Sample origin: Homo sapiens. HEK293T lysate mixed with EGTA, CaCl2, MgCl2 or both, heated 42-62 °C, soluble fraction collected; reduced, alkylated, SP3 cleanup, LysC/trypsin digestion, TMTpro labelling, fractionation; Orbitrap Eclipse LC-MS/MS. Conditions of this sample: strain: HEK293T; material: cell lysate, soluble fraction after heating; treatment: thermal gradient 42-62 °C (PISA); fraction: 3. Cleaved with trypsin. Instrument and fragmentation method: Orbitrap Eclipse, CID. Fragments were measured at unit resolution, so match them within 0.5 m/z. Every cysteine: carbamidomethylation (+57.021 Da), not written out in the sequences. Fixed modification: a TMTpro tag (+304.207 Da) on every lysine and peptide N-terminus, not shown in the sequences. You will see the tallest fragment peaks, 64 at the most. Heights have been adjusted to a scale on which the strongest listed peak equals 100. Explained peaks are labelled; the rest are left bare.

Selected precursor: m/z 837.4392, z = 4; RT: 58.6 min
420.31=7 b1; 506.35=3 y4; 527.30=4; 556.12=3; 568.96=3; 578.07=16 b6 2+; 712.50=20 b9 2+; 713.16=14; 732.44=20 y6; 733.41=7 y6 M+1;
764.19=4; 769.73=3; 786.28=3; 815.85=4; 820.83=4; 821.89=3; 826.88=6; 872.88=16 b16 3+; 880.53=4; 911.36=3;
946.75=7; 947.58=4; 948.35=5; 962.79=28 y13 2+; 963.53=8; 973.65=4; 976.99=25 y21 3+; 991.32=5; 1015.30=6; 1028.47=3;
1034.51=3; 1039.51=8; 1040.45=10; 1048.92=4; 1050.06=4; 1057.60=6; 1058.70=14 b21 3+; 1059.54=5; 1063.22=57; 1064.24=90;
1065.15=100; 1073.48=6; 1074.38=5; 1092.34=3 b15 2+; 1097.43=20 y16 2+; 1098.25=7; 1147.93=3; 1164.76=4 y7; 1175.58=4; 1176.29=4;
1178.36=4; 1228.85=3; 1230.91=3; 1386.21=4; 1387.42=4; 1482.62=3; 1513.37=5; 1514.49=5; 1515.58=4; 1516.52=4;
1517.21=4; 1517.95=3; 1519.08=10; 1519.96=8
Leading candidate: DSGGKTPGDFSYAYQKPEETTR [0.99]
Mass error: -0.7 ppm
Intensity explained: 28%
Bonds covered: 7 of 21
Species: Homo sapiens
Order not shown by the fragments: S2-T6, P7-D9, F10-Q15, P17-E18, E19-T21